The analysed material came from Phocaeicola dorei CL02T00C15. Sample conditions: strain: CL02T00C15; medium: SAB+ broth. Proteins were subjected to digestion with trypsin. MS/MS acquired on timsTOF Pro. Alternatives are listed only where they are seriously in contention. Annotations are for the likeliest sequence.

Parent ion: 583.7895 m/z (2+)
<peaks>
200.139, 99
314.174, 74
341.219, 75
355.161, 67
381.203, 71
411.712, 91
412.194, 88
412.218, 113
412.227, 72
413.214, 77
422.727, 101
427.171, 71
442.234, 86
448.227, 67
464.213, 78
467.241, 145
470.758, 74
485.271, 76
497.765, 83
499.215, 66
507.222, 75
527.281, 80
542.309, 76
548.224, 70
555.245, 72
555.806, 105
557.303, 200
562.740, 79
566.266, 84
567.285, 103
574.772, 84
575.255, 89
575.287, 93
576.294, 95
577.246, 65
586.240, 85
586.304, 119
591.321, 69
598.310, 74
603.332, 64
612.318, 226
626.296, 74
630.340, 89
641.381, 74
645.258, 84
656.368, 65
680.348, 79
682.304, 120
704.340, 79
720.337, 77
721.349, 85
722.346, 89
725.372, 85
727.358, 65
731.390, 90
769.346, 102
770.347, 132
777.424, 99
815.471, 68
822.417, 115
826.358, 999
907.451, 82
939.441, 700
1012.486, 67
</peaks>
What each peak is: 682.304 -> y6, 826.358 -> y8, 939.441 -> y9, 341.219 -> b3, 485.271 -> b5, 200.139 -> a2
Best candidate: NIIGSSEFGDK [probable, 90%]
Modifications: none; Formula: C50H79N13O19; Calculated mass: 1165.5615 Da; Precursor error: +2.5 ppm; Neutral mass: 1165.564 Da; Stretches of unproven order: N1-I2, G4-S5, S6-K11